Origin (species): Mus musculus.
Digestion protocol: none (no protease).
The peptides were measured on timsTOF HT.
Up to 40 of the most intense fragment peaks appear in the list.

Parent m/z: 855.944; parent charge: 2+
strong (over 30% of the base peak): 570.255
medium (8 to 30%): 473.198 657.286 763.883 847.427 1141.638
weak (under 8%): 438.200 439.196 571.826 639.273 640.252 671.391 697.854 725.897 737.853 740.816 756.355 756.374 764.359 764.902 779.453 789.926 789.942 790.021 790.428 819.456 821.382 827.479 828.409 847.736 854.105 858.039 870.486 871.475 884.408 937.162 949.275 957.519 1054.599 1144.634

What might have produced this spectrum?
  LAPKGFGGVQVSPPNEN | 99%

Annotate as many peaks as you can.
473.20	y4
570.26	y5
657.29	y6
756.36	y7
884.41	y8
763.88	y15++
671.39	b7
827.48	b9
1054.60	b11
1141.64	b12
789.93	b16++
639.27	y6-H2O
640.25	y6-NH3
847.43	parent-NH3++
438.20	internal-PPNE
790.43	b16++ isotope

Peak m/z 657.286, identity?
m/z 657.286 is due to y6, that is, the last 6 residues (SPPNEN), charge 1+.